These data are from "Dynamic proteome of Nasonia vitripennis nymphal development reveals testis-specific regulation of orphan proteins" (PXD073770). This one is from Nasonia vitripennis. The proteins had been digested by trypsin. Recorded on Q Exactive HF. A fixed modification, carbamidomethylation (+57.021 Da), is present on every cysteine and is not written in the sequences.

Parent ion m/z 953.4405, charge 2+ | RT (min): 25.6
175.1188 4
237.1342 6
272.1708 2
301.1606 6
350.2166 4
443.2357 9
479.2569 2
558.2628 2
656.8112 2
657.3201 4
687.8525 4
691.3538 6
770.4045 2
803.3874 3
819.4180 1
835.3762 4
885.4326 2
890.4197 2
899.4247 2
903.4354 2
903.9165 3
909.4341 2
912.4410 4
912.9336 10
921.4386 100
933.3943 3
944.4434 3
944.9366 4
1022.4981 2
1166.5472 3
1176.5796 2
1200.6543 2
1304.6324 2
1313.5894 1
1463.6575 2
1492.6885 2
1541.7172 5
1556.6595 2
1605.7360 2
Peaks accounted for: 175.1188 y1, 237.1342 b2, 272.1708 y2, 350.2166 b3, 443.2357 y4, 479.2569 b4, 558.2628 y5, 657.3201 y6, 770.4045 y7, 803.3874 y15-64^2, 835.3762 y15^2, 885.4326 y8, 903.9165 y16^2, 921.4386 parent-64^2, 944.4434 parent-18^2, 944.9366 parent-17^2, 1022.4981 y9, 1166.5472 y11, 1313.5894 y12, 1463.6575 b13, 1556.6595 y14
Candidate: VHLENM(+15.99)GSHDIVDGNPR, probability 0.90
Modifications: oxidation on M6 | Mass error: -7.1 ppm | Intensity explained: 74% | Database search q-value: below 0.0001 | Precursor neutral mass: 1904.866 Da | Order not fixed by the main ion series: G7-S8, G14-N15